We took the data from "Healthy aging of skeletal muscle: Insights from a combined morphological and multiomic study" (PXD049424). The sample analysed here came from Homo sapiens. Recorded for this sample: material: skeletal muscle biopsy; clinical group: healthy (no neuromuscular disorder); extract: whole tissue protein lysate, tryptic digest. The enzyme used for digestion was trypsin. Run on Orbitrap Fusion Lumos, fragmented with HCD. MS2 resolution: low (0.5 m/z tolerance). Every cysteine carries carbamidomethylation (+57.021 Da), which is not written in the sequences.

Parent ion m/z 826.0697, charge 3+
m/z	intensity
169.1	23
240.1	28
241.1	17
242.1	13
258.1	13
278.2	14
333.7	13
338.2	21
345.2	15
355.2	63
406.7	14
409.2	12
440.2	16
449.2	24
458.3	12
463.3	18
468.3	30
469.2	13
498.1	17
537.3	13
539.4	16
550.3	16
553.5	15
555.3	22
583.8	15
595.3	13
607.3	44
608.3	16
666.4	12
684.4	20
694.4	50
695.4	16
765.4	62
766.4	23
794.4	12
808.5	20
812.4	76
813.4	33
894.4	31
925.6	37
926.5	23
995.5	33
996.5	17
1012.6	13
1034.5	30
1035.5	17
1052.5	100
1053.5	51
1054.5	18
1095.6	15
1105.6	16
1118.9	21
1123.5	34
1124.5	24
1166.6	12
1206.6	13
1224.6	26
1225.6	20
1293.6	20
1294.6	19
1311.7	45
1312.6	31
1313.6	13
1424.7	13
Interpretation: [+27.9949]-VIPAADLSEQISTAGTEASGTGNMK
Match confidence: 75%
Alternatives: -
Observed mass: 2475.187 Da
Peak identities:
278.2  y2
338.2  b3
409.2  b4
449.2  y4
550.3  y5
553.5  y12-H2O++
595.3  b6
607.3  y6
608.3  y6 iso1
694.4  y7
695.4  y7 iso1
765.4  y8
766.4  y8 iso1
894.4  y9
995.5  y10
996.5  y10 iso1
1052.5  y11
1053.5  y11 iso1
1105.6  y12-H2O
1118.9  y23++
1123.5  y12
1124.5  y12 iso1
1206.6  y13-H2O
1224.6  y13
1225.6  y13 iso1
1293.6  y14-H2O
1294.6  y14-H2O iso1
1311.7  y14
1312.6  y14 iso1
1424.7  y15 or b14